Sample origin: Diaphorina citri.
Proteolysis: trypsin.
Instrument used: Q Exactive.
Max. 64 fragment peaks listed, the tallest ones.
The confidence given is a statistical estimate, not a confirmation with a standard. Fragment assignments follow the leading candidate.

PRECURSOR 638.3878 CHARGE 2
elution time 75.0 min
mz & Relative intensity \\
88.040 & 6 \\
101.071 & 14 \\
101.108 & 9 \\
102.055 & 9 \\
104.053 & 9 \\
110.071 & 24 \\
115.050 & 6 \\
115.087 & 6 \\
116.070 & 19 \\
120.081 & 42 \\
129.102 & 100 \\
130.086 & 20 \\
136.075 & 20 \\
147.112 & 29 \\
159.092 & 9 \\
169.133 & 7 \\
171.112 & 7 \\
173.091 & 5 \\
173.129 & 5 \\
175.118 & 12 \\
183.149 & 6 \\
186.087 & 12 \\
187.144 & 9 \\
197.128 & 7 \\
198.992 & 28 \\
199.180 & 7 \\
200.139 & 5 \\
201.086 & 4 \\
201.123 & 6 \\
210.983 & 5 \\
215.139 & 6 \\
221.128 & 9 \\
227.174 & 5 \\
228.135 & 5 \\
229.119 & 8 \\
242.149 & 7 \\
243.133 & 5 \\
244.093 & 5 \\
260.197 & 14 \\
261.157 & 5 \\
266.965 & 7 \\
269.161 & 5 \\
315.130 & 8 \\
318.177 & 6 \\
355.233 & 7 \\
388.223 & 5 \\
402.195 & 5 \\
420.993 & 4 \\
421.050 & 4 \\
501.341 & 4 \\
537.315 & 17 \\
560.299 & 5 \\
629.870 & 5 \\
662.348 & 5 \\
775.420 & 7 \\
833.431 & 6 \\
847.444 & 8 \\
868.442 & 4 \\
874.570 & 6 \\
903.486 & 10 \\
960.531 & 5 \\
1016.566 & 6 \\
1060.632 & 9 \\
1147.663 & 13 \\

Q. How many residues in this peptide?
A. 11 residues in total.

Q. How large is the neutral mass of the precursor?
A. 1274.761 Da, i.e. (m/z − 1.00728) × 2.

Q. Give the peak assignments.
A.
147.112: y1
260.197: y2
501.341: y4
874.570: y7
1060.632: y9
1147.663: y10
402.195: b4
662.348: b6
775.420: b7
388.223: b7++
903.486: b8
1016.566: b9
129.102: y1-H2O
130.086: y1-NH3
269.161: b3-H2O
101.108: a1
629.870: p-NH3++
355.233: internal LLQ
88.040: imm D
101.071: imm Q
120.081: imm F

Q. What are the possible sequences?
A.
- KSADFLLQLLK, 0.99

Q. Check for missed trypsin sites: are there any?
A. Missed sites: 1, after K1.